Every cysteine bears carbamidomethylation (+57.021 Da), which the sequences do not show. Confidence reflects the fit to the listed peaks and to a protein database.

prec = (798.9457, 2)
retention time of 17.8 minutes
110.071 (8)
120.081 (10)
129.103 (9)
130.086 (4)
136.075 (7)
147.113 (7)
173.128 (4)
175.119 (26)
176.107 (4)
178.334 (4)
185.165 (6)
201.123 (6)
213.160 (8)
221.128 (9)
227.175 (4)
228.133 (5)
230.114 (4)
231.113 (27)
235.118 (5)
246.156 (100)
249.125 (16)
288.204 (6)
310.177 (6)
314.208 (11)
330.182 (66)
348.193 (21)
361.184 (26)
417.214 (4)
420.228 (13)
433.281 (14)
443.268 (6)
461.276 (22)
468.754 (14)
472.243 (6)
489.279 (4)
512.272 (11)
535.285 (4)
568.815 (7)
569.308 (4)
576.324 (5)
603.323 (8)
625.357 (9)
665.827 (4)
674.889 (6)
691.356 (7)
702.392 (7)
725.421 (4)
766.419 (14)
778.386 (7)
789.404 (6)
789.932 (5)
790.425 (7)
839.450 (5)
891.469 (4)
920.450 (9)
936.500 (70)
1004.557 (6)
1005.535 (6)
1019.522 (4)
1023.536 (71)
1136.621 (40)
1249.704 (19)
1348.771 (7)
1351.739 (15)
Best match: FTVLISPHVNKDAR
Probability correct: 0.99
Modified residues: none
Bonds covered: 13 of 13
Protein match: Small ribosomal subunit protein uS10 (rpsJ, Q9KNY3)
Species: Vibrio cholerae
Stretches of unproven order: none
Ions assigned: {"175.119": "y1", "246.156": "y2", "361.184": "y3", "489.279": "y4", "603.323": "y5", "702.392": "y6", "839.450": "y7", "420.228": "y7++", "936.500": "y8", "468.754": "y8++", "1023.536": "y9", "512.272": "y9++", "1136.621": "y10", "568.815": "y10++", "1249.704": "y11", "625.357": "y11++", "1348.771": "y12", "674.889": "y12++", "725.421": "y13++", "249.125": "b2", "348.193": "b3", "461.276": "b4", "1351.739": "b12", "1005.535": "y9-H2O", "231.113": "b2-H2O", "330.182": "b3-H2O", "443.268": "b4-H2O", "221.128": "a2", "433.281": "a4", "173.128": "int. TV-CO", "185.165": "int. VL-CO", "201.123": "int. TV", "213.160": "int. VL", "227.175": "int. LI", "235.118": "int. PH", "314.208": "int. TVL", "576.324": "int. PHVNK", "691.356": "int. PHVNKD", "110.071": "immonium H", "120.081": "immonium F"}

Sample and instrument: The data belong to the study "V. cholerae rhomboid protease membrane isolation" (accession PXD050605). The sample was taken from Vibrio cholerae O1 biovar El Tor str. N16961. Recorded for this sample: strain: N16961; material: membrane fraction; fraction: gel band 10. Protease: trypsin. Instrument used: Orbitrap Fusion Lumos.